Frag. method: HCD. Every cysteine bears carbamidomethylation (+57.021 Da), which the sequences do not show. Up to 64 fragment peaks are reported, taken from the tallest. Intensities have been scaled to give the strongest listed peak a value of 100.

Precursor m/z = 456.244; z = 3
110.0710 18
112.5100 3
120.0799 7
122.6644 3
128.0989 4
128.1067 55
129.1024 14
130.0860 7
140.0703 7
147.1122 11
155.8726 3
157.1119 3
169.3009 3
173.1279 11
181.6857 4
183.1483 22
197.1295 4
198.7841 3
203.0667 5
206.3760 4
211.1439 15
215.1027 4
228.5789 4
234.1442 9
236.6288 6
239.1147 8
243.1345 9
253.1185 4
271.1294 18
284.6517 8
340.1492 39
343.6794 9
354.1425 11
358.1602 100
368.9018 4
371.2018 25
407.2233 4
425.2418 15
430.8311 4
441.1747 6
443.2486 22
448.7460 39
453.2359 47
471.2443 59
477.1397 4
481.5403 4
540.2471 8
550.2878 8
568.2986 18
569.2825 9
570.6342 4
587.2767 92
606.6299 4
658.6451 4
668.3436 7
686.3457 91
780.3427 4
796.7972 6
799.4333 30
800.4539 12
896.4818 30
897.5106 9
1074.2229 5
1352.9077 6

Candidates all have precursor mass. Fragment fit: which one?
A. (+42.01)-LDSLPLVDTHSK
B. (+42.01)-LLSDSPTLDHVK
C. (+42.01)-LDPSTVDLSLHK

(+42.01)-LDSLPLVDTHSK (A). Compare the matched b and y ions: 14 for A, 4 for B and 2 for C.

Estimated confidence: 99%
Labelled peaks: 110.0710 [immonium H]; 128.1067 [a1]; 129.1024 [y1-H2O]; 130.0860 [y1-NH3]; 147.1122 [y1]; 183.1483 [int. LP-CO]; 203.0667 [int. DS]; 211.1439 [int. LP]; 215.1027 [int. VD]; 234.1442 [y2]; 236.6288 [y4++]; 239.1147 [int. TH]; 243.1345 [a2]; 253.1185 [b2-H2O]; 271.1294 [b2]; 340.1492 [b3-H2O]; 343.6794 [y6++]; 354.1425 [int. DTH]; 358.1602 [b3]; 371.2018 [y3]; 425.2418 [int. PLVD]; 441.1747 [int. DTHS]; 443.2486 [a4]; 448.7460 [y8++]; 453.2359 [b4-H2O]; 471.2443 [b4]; 550.2878 [b5-H2O]; 568.2986 [b5]; 587.2767 [y5]; 668.3436 [y6-H2O]; 686.3457 [y6]; 799.4333 [y7]; 896.4818 [y8]